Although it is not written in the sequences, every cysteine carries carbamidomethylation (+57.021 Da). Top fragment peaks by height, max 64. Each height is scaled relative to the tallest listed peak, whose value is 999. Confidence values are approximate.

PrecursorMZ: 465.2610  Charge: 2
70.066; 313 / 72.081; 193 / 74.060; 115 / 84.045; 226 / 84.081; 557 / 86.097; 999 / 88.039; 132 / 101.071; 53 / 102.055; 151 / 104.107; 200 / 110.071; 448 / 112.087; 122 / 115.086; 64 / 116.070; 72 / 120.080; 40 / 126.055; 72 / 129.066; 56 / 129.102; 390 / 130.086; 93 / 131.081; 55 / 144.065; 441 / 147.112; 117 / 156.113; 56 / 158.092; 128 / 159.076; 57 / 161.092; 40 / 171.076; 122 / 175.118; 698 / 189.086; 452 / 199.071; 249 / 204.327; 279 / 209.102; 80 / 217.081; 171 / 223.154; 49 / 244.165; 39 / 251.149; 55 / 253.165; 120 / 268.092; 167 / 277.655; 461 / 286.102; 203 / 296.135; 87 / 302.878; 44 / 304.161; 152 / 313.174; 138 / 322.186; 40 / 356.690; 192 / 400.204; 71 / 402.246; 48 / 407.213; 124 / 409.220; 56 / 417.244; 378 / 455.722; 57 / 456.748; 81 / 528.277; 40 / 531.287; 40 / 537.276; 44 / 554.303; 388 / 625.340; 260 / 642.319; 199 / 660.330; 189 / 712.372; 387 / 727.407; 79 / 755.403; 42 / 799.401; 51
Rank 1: LREENIR - 0.80
Observed mass: 928.507 Da
Identified fragments:
84.05	imm E-H2O
86.10	imm L/I
102.06	imm E
112.09	imm R-NH3
158.09	y1-NH3+
175.12	y1+
253.17	b2-NH3+
400.20	y6-NH3++
402.25	y3+
456.75	prec-NH3++
528.28	b4+
531.29	y4+
642.32	b5+
660.33	y5+
727.41	a6+
755.40	b6+
799.40	y6-NH3+

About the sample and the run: The biological source of the sample is Mus musculus. Sample conditions: genotype: wild type; treatment: anti-MCCA antibody pull-down. Digestion was done with trypsin. Tandem mass spectra were obtained on Q Exactive by means of HCD fragmentation.